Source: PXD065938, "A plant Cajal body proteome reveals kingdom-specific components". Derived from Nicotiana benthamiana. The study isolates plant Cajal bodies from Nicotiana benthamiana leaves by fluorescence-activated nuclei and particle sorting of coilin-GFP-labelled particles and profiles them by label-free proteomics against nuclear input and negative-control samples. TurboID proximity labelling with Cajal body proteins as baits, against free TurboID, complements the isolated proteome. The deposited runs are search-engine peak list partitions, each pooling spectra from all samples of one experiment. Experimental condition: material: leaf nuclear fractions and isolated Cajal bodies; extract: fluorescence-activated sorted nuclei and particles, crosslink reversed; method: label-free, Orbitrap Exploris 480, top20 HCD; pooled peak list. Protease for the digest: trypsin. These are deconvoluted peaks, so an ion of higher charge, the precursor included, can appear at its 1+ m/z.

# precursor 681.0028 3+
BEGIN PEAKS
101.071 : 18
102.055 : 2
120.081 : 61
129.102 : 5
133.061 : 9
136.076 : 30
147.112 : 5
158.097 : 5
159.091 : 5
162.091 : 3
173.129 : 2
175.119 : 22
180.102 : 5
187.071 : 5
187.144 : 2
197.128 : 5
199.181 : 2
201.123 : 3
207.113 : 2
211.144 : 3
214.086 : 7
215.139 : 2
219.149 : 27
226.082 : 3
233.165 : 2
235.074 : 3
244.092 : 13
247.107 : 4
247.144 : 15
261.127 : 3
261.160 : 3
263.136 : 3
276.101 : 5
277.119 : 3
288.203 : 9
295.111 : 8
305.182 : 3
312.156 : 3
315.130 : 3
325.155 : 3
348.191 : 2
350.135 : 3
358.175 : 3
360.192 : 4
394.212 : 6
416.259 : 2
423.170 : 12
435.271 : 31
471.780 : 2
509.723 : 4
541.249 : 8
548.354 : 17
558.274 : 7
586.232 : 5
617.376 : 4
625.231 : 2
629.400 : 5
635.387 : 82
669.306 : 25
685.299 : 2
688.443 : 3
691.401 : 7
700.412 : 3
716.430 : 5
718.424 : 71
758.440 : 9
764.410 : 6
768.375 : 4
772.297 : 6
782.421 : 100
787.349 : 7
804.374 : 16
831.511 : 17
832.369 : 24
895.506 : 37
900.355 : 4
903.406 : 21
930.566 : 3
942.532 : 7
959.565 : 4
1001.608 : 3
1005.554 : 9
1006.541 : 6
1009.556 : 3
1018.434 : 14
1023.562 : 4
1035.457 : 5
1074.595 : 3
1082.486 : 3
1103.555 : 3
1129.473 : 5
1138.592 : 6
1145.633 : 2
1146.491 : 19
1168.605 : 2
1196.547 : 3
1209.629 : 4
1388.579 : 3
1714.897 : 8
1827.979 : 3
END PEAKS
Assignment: FVFM(+15.99)QYADQIM(+15.99)SLFLR (prob. 99%)
Modifications: oxidation on M4 and oxidation on M11 | Formula: C95H141N21O25S2 | Calculated monoisotopic mass: 2039.9849 Da | Error: +0.8 ppm | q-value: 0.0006 | Neutral mass: 2039.987 Da | Stretches of unproven order: F1-V2
Marked peaks:
ion	m/z
y6	782.421
y5	635.387
y6-CH4SO	718.424
imm(F)	120.081
y7	895.506
y3	435.271
imm(Y)	136.076
a2	219.149
b5	669.306
b6	832.369
y1	175.119
b7	903.406
b9	1146.491
imm(Q)	101.071
y7-CH4SO	831.511
y4	548.354
a6	804.374
b2	247.144
b8	1018.434
int(DQ)	244.092
int(FM(+15.99)Q)	423.170
y8-H2O	1005.554
y2	288.203
int(FM(+15.99))	295.111
b4	541.249
y6-H2O	764.410
y9	1138.592
y8-NH3	1006.541
b3	394.212
int(AD)	187.071
int(FM(+15.99)QY)	586.232
int(M(+15.99)Q)	276.101
b9-NH3	1129.473
y10	1209.629
y8	1023.562
y8-CH4SO	959.565
y5-H2O	617.376
b6-CH4SO	768.375
int(LF)	261.160
int(SL)	201.123
int(IM(+15.99))	261.127
int(ADQ)	315.130
int(YAD)	350.135
int(M(+15.99)S)	235.074
y9-CH4SO	1074.595
int(LF-CO)	233.165
int(SL-CO)	173.129
int(SLF)	348.191
y10-CH4SO	1145.633